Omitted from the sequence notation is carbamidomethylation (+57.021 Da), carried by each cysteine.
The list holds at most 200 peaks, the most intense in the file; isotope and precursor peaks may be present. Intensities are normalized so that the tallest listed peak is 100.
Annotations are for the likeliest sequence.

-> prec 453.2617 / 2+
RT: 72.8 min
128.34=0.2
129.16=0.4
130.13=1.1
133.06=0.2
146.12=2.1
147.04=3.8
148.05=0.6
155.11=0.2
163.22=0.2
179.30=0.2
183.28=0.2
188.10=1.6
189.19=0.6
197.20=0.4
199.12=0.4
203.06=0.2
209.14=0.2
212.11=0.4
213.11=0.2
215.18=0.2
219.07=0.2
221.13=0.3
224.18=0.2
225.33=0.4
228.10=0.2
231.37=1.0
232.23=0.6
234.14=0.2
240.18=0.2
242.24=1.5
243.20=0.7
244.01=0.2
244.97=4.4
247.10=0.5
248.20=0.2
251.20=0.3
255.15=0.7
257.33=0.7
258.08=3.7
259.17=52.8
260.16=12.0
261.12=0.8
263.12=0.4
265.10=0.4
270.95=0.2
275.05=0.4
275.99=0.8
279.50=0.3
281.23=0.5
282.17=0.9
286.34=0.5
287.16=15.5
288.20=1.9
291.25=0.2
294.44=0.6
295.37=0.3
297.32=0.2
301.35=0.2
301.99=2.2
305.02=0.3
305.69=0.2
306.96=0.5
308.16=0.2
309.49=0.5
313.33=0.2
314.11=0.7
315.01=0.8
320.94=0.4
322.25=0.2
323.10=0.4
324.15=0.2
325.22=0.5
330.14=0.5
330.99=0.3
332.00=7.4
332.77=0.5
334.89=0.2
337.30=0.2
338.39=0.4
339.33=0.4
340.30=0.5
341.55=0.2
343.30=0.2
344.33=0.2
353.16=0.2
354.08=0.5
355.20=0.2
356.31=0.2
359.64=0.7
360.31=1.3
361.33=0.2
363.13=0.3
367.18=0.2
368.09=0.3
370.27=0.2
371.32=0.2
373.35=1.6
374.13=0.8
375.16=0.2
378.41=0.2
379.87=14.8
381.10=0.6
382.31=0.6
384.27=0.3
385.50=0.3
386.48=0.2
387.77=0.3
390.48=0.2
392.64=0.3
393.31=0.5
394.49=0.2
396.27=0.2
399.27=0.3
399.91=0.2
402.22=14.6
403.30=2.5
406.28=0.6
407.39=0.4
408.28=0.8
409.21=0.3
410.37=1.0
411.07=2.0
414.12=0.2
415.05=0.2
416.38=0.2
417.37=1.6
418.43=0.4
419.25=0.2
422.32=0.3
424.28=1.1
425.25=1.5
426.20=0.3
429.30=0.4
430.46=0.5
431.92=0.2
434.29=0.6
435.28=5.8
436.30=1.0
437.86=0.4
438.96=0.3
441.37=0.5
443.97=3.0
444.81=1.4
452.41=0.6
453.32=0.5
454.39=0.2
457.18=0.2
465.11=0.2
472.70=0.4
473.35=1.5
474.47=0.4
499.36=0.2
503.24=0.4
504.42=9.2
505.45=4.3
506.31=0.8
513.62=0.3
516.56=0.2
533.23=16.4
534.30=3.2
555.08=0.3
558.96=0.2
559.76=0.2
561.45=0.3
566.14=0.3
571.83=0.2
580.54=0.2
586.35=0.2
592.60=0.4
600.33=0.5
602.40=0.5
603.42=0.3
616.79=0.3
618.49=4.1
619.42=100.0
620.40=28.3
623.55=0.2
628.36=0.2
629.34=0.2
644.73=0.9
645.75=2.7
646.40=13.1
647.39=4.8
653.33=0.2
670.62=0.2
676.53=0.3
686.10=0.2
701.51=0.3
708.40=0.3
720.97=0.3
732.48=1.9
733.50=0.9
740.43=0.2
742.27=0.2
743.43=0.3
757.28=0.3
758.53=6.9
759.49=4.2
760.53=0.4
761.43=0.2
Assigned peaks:
147.04: y1 +K
504.42: y4 +MII
619.42: y5 +D
287.16: b2 +(+26)-FL
402.22: b3 +D
533.23: b4 +M
646.40: b5 +I
146.12: a1
259.17: a2
618.49: a5
403.30: b3 M+1
534.30: b4 M+1
620.40: y5 M+1
647.39: b5 M+1
Ranked matches:
1. (+26)-FLDMIIK | probable, 85%
Calculated monoisotopic mass: 904.5092 Da
Precursor mass error: -0.4 ppm
Share of listed intensity explained: 64%
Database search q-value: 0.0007
Protein: Cell cycle protein GpsB (gpsB, P0CI74)
Residues: 33-39
Taxon: Bacillus subtilis
Observed mass: 904.509 Da
Stretches of unproven order: F1-L2

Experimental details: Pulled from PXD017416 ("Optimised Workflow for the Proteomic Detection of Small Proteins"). Taxon: Bacillus subtilis subsp. subtilis str. 168. The sample: strain: 168 trp+; material: cells (intracellular proteins); extract: Lys-C digest; method: LTQ Orbitrap Elite, CID. Peptide fragmentation: CID. Fragment masses are of low resolution, good to about 0.5 m/z.